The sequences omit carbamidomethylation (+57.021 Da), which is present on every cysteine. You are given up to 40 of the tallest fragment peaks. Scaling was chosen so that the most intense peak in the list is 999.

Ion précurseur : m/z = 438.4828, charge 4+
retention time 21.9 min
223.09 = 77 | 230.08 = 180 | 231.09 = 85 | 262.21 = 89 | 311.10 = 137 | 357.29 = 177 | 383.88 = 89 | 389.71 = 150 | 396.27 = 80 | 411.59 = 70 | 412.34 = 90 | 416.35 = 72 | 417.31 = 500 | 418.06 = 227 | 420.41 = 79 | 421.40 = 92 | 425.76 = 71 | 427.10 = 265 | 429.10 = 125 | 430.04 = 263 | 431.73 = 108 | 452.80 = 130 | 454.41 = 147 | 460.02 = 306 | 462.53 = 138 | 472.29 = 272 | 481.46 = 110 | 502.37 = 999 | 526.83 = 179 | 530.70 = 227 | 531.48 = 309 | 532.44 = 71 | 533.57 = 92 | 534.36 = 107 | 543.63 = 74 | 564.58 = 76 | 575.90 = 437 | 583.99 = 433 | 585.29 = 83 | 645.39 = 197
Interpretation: SKTQHEVNQNIDPLK [fairly high, 90%]
PTMs: none | Calculated mass: 1749.9010 Da | Mass error: +0.6 ppm | Intensity explained: 16% | Bond coverage: 5 of 14 | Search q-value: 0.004 | Species: Staphylococcus aureus | Precursor neutral mass: 1749.902 Da | Order taken from the database: S1-Q4, H5-Q9, P13-K15
Ions assigned:
- b10^2, 583.99
- y4, 472.29
- b9^2, 526.83
- y3, 357.29
- y5 or y10^2, 585.29
- b4^2, 223.09

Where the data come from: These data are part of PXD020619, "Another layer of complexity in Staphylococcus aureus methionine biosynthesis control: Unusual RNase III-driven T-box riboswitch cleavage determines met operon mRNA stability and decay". The specimen is from Staphylococcus aureus subsp. aureus str. Newman. Conditions of this sample: strain: Newman; material: cells; medium: chemically defined medium without methionine; treatment: methionine addition after methionine deprivation; dose: 10 mM methionine; time: 240 min after methionine addition; method: Orbitrap Elite, label-free. The digest was prepared with trypsin. MS2 fragmentation method: CID. Fragment masses are of low resolution, good to about 0.5 m/z.